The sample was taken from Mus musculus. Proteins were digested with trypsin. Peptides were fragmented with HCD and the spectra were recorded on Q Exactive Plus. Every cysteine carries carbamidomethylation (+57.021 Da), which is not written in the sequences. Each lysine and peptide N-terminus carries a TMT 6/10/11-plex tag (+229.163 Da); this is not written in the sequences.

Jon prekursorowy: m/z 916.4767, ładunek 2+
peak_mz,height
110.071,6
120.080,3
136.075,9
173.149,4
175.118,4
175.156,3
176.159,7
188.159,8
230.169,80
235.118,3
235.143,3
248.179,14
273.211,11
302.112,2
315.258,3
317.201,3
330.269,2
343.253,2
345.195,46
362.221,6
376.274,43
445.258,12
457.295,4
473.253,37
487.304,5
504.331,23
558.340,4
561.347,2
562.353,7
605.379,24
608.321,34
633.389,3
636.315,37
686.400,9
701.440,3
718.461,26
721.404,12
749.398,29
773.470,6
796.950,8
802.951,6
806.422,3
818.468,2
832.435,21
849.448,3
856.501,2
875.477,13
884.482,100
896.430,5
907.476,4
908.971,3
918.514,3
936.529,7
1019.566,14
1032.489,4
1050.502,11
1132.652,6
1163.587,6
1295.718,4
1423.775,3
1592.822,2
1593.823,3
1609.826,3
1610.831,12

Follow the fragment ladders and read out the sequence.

With a charge of 2+, the precursor at m/z 916.4767 amounts to 1830.939 Da as a neutral molecule.

The y ions, taken from the C-terminus, build up from water plus a proton (19.018):
y1 376.274: +357.256 = K(+229.16)
y2 504.331: +128.057 = Q
y3 605.379: +101.048 = T
y4 718.461: +113.082 = L/I
y? 936.529: +218.068 = perhaps A + M(+15.99), or M + S (order unknown)
Last y -> MH+ (whole peptide): 895.42 = a gap, not read here

b ladder, read from the N-terminal end, beginning with a proton (1.007):
b1 345.195: +344.188 = D with the terminal +229.16
b2 473.253: +128.058 = Q
b3 636.315: +163.062 = Y
b4 749.398: +113.083 = L/I
b5 896.430: +147.032 = M(+15.99)

Sequence with mass gaps: DQYLM[Oxidation]<gap 218.068>LTQK. Each L may be isoleucine.

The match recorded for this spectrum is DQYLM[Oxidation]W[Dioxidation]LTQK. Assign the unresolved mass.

Gap 218.068 -> W[Dioxidation] (218.069)
Calculated mass 1830.959 Da; observed 1830.939 Da.

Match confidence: strong
What each peak is: immonium Y (136.08), intact tag (230.17), a1 (317.20), b1 (345.20), y1 (376.27), a2 (445.26), b2 (473.25), y2-NH3 (487.30), y2 (504.33), y3 (605.38), a3 (608.32), b3 (636.32), y4-NH3 (701.44), y4 (718.46), a4 (721.40), b4 (749.40), b5-CH4SO (832.44), precursor-CH4SO++ (884.48), b5 (896.43), precursor-H2O++ (907.48), y5-H2O (918.51), y5 (936.53), y6-CH4SO (1019.57), b6-CH4SO (1050.50), y7-CH4SO (1132.65), b7-CH4SO (1163.59), y8-CH4SO (1295.72), y9-CH4SO (1423.78)